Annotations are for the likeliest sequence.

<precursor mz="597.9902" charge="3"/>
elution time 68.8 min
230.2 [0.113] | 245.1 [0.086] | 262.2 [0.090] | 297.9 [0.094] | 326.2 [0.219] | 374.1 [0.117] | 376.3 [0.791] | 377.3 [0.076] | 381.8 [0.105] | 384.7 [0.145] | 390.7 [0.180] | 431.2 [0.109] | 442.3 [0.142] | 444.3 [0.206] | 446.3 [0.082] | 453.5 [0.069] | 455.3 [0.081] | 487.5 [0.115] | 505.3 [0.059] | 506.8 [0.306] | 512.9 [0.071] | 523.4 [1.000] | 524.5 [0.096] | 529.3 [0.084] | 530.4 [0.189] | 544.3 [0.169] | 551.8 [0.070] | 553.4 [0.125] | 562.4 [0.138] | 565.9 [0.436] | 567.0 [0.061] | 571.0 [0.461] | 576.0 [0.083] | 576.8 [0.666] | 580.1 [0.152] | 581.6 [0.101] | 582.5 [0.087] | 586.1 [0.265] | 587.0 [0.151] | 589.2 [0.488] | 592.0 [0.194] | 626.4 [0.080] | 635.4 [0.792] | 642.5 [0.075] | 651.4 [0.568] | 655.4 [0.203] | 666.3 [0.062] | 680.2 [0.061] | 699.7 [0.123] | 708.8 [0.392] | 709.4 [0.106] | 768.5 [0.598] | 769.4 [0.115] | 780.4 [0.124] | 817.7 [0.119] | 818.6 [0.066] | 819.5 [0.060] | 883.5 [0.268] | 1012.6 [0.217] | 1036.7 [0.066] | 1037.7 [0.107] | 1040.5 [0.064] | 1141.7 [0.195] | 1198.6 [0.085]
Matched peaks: {"376.3": "y1 +K[TMT6plex]", "523.4": "y2 +M[Oxidation]", "262.2": "y2++", "297.9": "y3++ +A", "651.4": "y4 +G", "326.2": "y4++", "780.4": "y5 +E", "390.7": "y5++", "455.3": "y6++ +E", "512.9": "y7++ +D", "444.3": "b2 +[TMT6plex]-IT", "655.4": "b4 +PN", "768.5": "b5 +I", "883.5": "b6 +D", "442.3": "b6++", "1012.6": "b7 +E", "506.8": "b7++", "1141.7": "b8 +E", "571.0": "b8++", "1198.6": "b9 +G", "635.4": "b10++ +A", "708.8": "b11++ +M[Oxidation]", "505.3": "y2-H2O", "446.3": "y6-H2O++", "562.4": "b8-H2O++", "626.4": "y9++ or b10-H2O++", "592.0": "prec-H2O+++", "377.3": "y1 iso1", "524.5": "y2 iso1", "769.4": "b5 iso1"}
Sequences that fit:
1. [TMT6plex]-ITPNIDEEGAM[Oxidation]K[TMT6plex] (0.99)
Formula: C71[13C]8H132N16[15N]2O26S
Calculated monoisotopic mass: 1790.9490 Da
Matched intensity: 62%
Backbone bonds with an ion: 9 of 11
Organism: Homo sapiens
Order taken from the database: I1-T2, P3-N4

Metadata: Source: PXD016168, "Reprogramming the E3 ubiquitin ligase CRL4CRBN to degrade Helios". The origin of the sample is Homo sapiens. Recorded for this sample: run type: fraction series; strain: Jurkat; material: cells; health: T-cell acute lymphoblastic leukemia cell line; time: 4 hours; tmt channels: vehicle (DMSO) x3, ALV1 1 µM, ALV2 1 µM; fraction: 7. Proteins were proteolysed with trypsin. Instrument: Orbitrap Fusion Lumos; fragmentation: CID. Fragment tolerance: 0.5 m/z.